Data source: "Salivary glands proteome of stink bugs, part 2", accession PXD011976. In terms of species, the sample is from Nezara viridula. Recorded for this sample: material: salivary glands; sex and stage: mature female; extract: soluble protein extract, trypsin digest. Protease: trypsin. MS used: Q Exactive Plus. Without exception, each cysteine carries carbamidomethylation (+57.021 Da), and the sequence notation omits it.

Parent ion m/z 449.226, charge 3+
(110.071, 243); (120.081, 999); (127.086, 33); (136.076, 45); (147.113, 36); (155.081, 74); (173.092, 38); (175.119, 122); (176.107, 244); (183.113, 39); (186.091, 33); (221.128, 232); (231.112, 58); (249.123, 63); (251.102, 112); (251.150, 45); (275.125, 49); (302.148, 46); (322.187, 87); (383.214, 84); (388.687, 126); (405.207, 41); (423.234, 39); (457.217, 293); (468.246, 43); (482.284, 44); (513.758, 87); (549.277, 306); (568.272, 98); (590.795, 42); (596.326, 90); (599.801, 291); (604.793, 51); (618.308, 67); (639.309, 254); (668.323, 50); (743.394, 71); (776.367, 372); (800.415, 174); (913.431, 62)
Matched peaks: {"175.119": "y1", "405.207": "y3", "568.272": "y4", "639.309": "y5", "776.367": "y6", "388.687": "y6(2+)", "913.431": "y7", "457.217": "y7(2+)", "513.758": "y8(2+)", "549.277": "y9(2+)", "599.801": "y10(2+)", "249.123": "b2", "590.795": "y10-18(2+)", "231.112": "b2-18", "302.148": "b3-18", "221.128": "a2", "155.081": "internal-TA-18", "173.092": "internal-TA", "251.150": "internal-LH", "275.125": "internal-HH", "322.187": "internal-ALH", "423.234": "internal-TALH", "110.071": "imm(H)", "120.081": "imm(F)", "136.076": "imm(Y)"}
Candidates:
1) FTALHHAYTER (99%)
PTMs: none; Chemical formula: C61H88N18O17; Calculated mass: 1344.6575 Da; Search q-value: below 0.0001; Protein: Family 31 glucosidase KIAA1161 (NEZAVI_LOCUS15008, A0A9P0HS96); Taxon: Nezara viridula; Observed mass: 1344.656 Da